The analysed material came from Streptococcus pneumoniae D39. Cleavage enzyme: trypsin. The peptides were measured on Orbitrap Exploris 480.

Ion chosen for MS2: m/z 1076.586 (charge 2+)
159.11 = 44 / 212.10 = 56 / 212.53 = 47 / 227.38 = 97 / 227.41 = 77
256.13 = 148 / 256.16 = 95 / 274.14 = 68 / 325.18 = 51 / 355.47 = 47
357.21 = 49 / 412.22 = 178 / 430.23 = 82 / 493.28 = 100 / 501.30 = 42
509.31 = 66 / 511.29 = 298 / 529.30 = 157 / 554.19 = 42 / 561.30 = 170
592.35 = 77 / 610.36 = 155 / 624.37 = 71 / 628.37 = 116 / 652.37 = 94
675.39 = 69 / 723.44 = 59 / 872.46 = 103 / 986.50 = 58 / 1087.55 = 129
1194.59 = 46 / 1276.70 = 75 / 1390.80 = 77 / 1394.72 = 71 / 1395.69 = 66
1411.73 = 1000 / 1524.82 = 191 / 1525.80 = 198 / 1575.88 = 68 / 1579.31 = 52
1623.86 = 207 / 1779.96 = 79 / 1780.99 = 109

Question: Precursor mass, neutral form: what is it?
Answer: 2151.157 Da. Working: subtract the proton mass 1.00728 from the m/z, then multiply by 2.

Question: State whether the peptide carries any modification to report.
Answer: No reportable modification.

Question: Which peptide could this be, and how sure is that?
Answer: TATVGVVIPNITNGYFSSLAK
How sure: 99%

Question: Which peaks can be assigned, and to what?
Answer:
652.37: y_6+
872.46: y_8+
986.50: y_9+
1087.55: y_10+
1411.73: y_13+
1524.82: y_14+
1623.86: y_15+
1779.96: y_17+
274.14: b_3+
430.23: b_5+
529.30: b_6+
628.37: b_7+
1394.72: y_13-NH3+
256.13: b_3-H2O+
412.22: b_5-H2O+
511.29: b_6-H2O+
610.36: b_7-H2O+
723.44: b_8-H2O+
501.30: a_6+
212.10: int PN
357.21: int TVGV

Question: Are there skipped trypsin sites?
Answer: It has none.